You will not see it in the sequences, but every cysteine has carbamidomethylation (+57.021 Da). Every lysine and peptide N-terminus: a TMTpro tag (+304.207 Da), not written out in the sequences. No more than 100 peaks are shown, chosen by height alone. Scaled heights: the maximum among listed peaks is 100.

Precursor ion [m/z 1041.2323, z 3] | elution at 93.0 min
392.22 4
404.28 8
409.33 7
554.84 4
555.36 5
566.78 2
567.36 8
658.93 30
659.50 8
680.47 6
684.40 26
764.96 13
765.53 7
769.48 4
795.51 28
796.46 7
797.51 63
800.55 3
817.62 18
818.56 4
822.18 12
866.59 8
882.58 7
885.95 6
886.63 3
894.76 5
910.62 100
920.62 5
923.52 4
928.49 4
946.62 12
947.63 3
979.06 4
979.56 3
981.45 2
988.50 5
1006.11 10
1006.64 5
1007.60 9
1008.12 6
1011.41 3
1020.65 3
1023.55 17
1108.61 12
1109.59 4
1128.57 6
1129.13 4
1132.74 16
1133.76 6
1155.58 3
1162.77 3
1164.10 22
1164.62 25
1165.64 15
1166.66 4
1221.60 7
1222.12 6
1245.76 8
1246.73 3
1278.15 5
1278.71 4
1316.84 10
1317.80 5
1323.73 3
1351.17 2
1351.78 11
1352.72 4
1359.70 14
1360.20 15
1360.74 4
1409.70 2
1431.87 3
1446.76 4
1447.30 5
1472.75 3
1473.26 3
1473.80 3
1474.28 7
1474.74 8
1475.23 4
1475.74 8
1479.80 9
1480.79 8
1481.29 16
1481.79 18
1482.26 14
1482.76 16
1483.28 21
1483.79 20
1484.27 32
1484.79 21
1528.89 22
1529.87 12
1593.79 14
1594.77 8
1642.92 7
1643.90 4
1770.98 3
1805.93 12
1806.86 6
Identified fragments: b12²⁺ (797.51), y8²⁺ (658.93), b4 (795.51), y18²⁺ (1164.10), y10 (1528.89), y4 (817.62), y6 (1132.74), y21²⁺ (1360.20), b12 (1593.79), y10²⁺ (764.96), y5 (946.62), b8 (1108.61), y10 isotope (1529.87), y11²⁺ (822.18), b14 (1805.93), b10 (1351.78), y8 (1316.84), b11 (1479.80), y14²⁺ (1007.60), b1 (404.28), b21²⁺ (1474.74), b5 (866.59), y7 (1245.76), b2 (567.36), b12 isotope (1594.77), b11 isotope (1480.79), y4²⁺ (409.33), y11 (1642.92), y19²⁺ (1221.60), b4 isotope (796.46), b3 (680.47), y17²⁺ (1128.57), y12²⁺ (885.95), b14 isotope (1806.86), y6 isotope (1133.76), y8 isotope (1317.80), y20²⁺ (1278.15), y11 isotope (1643.90), b6 (923.52), b8 isotope (1109.59), y13²⁺ (979.06), b10 isotope (1352.72), y4 isotope (818.56), y7 isotope (1246.73), y4-NH3 (800.55), y9 (1431.87), y5 isotope (947.63), a10 (1323.73), y12 (1770.98), b7-NH3 (1020.65)
Peptide call: VYLDAGNAGWQNPDALWEPLKR, secure
Modifications: only the fixed ones | Elemental formula: C131[13C]14H219N33[15N]4O39 | Calculated monoisotopic mass: 3120.6642 Da | Mass error: +3.5 ppm | Explained intensity: 50% | Cleavages seen: 18 of 21 | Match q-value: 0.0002 | Organism: Streptomyces formicae | Observed mass: 3120.675 Da | Residues the ladder does not order: N7-A8, P19-K21

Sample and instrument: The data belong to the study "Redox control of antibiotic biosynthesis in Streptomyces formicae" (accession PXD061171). The material is from Streptomyces formicae. Sample conditions: material: whole-cell biomass; medium: SFM agar; time: 5 days growth. Protease for the digest: trypsin. The instrument was Orbitrap Eclipse, and the fragmentation method was CID. MS2 resolution: low (0.5 m/z tolerance).